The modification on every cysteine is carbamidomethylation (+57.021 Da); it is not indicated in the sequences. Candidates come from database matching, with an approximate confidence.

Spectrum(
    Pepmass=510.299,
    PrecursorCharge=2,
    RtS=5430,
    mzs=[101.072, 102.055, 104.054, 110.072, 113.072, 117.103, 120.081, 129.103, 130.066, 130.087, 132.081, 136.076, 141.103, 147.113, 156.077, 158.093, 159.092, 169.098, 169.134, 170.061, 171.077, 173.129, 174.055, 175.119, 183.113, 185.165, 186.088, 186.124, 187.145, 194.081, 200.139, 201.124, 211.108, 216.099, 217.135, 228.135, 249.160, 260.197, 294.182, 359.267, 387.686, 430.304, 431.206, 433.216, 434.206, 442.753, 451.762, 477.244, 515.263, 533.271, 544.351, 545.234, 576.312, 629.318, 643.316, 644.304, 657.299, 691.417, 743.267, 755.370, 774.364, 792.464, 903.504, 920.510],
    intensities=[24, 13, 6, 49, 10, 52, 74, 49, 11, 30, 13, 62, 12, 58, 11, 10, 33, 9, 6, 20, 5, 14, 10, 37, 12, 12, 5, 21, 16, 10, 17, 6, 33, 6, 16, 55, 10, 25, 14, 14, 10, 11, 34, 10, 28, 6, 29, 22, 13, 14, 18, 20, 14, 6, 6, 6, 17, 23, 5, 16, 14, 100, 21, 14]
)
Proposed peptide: VQTFNAVLK [confident, 99%]
Formula: C47H78N12O13; Calculated monoisotopic mass: 1018.5811 Da; Share of listed intensity explained: 46%; Backbone bonds with an ion: 7 of 8; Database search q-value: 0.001; From protein: Small ribosomal subunit protein mS39 (PTCD3, A0A8V0YWH6); Species: Gallus gallus; Cleavage: one end was not made by the enzyme
Identified fragments: Q immonium at 101.072; F immonium at 120.081; y(1)-H2O at 129.103; y(1)-NH3 at 130.087; y(1) at 147.113; a(2) at 200.139; b(2)-NH3 at 211.108; b(2) at 228.135; y(2) at 260.197; y(3) at 359.267; y(4) at 430.304; int TFNA at 434.206; y(8)-H2O^2 at 451.762; y(5) at 544.351; b(6)-H2O at 643.316; b(6)-NH3 at 644.304; y(6) at 691.417; y(7) at 792.464; y(8)-NH3 at 903.504

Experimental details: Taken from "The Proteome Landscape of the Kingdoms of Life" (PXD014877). Automated in-StageTip (PreOmics iST) lysis, reduction and alkylation at 95 °C, trypsin/LysC digestion; eukaryotic peptides fractionated into 8 high-pH reversed-phase fractions; nanoLC on uPAC micropillar columns, label-free DDA on Q Exactive HF-X. Experimental condition: organism: Gallus gallus; fraction: high-pH fraction 7. Protease: trypsin. Peptide fragmentation: HCD.